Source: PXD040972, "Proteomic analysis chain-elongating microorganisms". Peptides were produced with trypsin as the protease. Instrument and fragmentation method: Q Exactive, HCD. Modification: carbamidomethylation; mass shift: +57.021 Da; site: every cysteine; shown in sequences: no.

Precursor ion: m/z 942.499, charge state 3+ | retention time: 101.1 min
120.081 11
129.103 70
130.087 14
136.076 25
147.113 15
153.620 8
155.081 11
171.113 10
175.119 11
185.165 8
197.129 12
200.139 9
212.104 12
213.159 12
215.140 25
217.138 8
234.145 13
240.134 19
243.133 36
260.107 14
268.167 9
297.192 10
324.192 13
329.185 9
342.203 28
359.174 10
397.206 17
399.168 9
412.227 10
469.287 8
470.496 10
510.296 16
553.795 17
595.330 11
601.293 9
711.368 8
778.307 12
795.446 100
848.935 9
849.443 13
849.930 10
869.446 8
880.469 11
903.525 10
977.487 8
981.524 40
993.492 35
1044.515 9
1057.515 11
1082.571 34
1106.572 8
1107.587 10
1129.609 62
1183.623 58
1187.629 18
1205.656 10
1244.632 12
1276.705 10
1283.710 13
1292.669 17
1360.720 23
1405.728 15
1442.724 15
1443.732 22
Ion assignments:
147.113	y1
903.525	y9
1129.609	y11
1292.669	y12
595.330	b5
993.492	b8
1106.572	b9
553.795	b9++
1205.656	b10
1276.705	b11
1405.728	b12
848.935	b14++
129.103	y1-H2O
130.087	y1-NH3
1107.587	y20-NH3++
1187.629	b10-H2O
200.139	a2
329.185	internal AEK
399.168	internal PWD
136.076	Y immonium
849.443	b14++ isotope
Shortlist: {"QVRPNPWDIVAEKYPEGTILEGSVK": 0.90}
Elemental formula: C128H201N33O39
Explained intensity: 35%
Bonds covered: 10 of 24
Neutral mass: 2824.475 Da
Residues whose order the peaks leave open: Q1-N5, P6-D8, P15-E16, G17-V24